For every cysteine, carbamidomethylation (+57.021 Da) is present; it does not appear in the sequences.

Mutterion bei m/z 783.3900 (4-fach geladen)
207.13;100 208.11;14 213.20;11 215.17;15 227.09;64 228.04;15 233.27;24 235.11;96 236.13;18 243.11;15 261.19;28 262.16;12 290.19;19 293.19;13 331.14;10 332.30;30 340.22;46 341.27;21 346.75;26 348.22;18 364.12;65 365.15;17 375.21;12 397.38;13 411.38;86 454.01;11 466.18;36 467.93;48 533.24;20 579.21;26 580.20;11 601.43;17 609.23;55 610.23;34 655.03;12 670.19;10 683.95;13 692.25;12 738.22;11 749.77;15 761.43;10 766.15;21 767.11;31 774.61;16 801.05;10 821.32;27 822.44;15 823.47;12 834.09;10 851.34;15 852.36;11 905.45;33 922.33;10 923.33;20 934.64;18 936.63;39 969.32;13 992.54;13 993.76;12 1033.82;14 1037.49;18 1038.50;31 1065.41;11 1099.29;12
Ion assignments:
- 331.14: y3
- 533.24: y5
- 1038.50: y9
- 969.32: y17++
- 1099.29: y19++
- 466.18: b4
- 579.21: b5
- 290.19: b5++
- 692.25: b6
- 346.75: b6++
- 821.32: b7
- 411.38: b7++
- 467.93: b8++
- 1065.41: b9
- 243.11: y2-NH3
- 1037.49: a9
- 580.20: b5 M+1
- 822.44: b7 M+1
Best hit: GRDHLLELMQDFAHAKTEYDQVSDALK
Confidence: 0.90
PTMs: none | Theoretical neutral mass: 3129.5189 Da | Precursor mass error: +3.8 ppm | Intensity explained: 28% | Bond coverage: 10 of 26 | Organism: Bacillus subtilis | Measured neutral mass: 3129.531 Da

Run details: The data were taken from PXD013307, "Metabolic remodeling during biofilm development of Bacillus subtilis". Sample organism: Bacillus subtilis subsp. subtilis NCIB 3610 = ATCC 6051 = DSM 10. The digest was prepared with trypsin. Fragmentation | HCD. Fragment tolerance: 0.5 m/z.